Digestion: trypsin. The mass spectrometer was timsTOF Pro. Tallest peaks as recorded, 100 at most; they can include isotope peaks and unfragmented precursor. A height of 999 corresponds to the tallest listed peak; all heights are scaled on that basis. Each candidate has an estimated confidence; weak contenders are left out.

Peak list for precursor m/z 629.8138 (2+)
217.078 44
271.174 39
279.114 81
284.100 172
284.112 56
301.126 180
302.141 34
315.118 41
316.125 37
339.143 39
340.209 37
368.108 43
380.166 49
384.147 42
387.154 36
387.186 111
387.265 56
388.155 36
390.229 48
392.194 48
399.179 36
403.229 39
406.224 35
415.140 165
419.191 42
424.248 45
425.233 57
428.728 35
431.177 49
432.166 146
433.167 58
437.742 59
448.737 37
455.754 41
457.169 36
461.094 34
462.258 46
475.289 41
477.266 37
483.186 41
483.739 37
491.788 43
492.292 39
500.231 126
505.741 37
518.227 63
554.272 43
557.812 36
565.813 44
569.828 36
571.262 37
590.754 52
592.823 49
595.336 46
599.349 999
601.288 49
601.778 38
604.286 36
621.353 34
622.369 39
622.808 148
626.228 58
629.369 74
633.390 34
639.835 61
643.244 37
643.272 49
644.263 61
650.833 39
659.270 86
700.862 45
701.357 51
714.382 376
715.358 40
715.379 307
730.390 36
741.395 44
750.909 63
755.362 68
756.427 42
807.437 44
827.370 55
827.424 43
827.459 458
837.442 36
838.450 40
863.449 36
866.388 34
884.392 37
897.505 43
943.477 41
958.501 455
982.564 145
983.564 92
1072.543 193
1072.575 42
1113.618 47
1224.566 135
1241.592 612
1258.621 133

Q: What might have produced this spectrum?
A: WNMLDPDVLR, near certain, 99%

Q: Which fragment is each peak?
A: 271.17 -> y2-NH3 | 284.10 -> b2-NH3 | 301.13 -> b2 | 387.27 -> y3 | 415.14 -> b3-NH3 | 432.17 -> b3 | 433.17 -> b3+i | 599.35 -> y5 | 643.24 -> b5-NH3 | 714.38 -> y6 | 715.38 -> y6+i | 827.46 -> y7 | 958.50 -> y8 | 1072.54 -> y9 | 1258.62 -> parent

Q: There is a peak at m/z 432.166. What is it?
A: You are looking at b3 at m/z 432.166, which corresponds to the first 3 residues (WNM), charge 1+.